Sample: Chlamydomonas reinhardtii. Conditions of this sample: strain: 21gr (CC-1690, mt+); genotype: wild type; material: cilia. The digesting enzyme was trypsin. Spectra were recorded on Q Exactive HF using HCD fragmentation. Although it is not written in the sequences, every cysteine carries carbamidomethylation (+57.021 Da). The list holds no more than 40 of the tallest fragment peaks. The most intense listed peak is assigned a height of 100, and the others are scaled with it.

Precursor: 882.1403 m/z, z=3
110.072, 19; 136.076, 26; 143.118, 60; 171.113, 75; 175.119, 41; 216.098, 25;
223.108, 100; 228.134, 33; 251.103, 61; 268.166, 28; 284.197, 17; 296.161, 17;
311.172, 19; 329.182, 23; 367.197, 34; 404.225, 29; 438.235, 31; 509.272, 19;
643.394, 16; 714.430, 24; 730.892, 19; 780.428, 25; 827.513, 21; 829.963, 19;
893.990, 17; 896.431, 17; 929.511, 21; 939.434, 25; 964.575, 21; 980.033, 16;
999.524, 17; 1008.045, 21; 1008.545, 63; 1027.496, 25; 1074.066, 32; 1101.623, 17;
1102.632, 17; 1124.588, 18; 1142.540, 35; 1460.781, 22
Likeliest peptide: AVLNTMGTAQVVSAAEHHLAGAGALVR
ID confidence: 90%
Modifications: none
Calculated mass: 2643.3915 Da
Error: +2.9 ppm
Source protein: Uncharacterized protein (CHLRE_11g468850v5, A0A2K3D882)
Location: 40-66
Measured neutral mass: 2643.399 Da
Stretches of unproven order: A1-V2, N4-M6, G7-E16, G21-V26
Fragment ions:
110.072, 19 "imm H"; 136.076, 26 "?"; 143.118, 60 "a2"; 171.113, 75 "b2"; 175.119, 41 "y1"; 216.098, 25 "?";
223.108, 100 "?"; 228.134, 33 "?"; 251.103, 61 "?"; 268.166, 28 "?"; 284.197, 17 "b3"; 296.161, 17 "?";
311.172, 19 "internal LNT-H2O"; 329.182, 23 "internal LNT"; 367.197, 34 "?"; 404.225, 29 "?"; 438.235, 31 "?"; 509.272, 19 "?";
643.394, 16 "y7"; 714.430, 24 "y8"; 730.892, 19 "?"; 780.428, 25 "?"; 827.513, 21 "y9"; 829.963, 19 "?";
893.990, 17 "?"; 896.431, 17 "?"; 929.511, 21 "?"; 939.434, 25 "?"; 964.575, 21 "y10"; 980.033, 16 "?";
999.524, 17 "y21-NH3 2+"; 1008.045, 21 "y21 2+"; 1008.545, 63 "?"; 1027.496, 25 "?"; 1074.066, 32 "?"; 1101.623, 17 "y11";
1102.632, 17 "y11 13C"; 1124.588, 18 "?"; 1142.540, 35 "?"; 1460.781, 22 "?"